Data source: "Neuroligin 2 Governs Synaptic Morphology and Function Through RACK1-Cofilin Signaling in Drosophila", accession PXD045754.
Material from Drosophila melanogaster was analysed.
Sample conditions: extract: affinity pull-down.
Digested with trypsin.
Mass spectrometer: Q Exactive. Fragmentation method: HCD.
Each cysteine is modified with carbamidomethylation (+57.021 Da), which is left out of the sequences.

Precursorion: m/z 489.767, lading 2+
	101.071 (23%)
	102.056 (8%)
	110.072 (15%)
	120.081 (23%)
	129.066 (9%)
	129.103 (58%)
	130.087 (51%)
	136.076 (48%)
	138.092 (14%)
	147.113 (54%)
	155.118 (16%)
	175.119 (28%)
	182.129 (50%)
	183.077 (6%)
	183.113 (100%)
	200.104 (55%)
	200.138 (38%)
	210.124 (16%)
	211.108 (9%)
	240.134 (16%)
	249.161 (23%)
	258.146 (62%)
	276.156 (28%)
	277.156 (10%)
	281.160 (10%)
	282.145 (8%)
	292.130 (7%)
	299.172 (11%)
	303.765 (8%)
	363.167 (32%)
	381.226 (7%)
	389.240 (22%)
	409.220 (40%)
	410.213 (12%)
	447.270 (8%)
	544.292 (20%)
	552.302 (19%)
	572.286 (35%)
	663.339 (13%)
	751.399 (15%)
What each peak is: [(147.113, "y1 +K"), (276.156, "y2 +E"), (389.240, "y3 +I"), (552.302, "y4 +Y"), (751.399, "y6 +AQ"), (299.172, "b3 +QVA"), (129.103, "y1-H2O"), (130.087, "y1-NH3"), (258.146, "y2-H2O"), (663.339, "y5-NH3"), (210.124, "b2-H2O"), (211.108, "b2-NH3"), (281.160, "b3-H2O"), (282.145, "b3-NH3"), (409.220, "b4-H2O"), (572.286, "b5-H2O"), (101.071, "a1"), (200.138, "a2"), (200.104, "int. AQ"), (249.161, "int. YI-CO"), (277.156, "int. YI"), (292.130, "int. QY"), (363.167, "int. AQY"), (102.056, "E immonium"), (136.076, "Y immonium")]
Leading candidate: QVAQYIEK - very strong
PTMs: none
Molecular formula: C44H71N11O14
Explained intensity: 68%
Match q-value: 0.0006
From protein: alanine transaminase (Alat, Q9VYD9)
Protein positions: 215-222
Species: Drosophila melanogaster
Stretches of unproven order: Q1-V2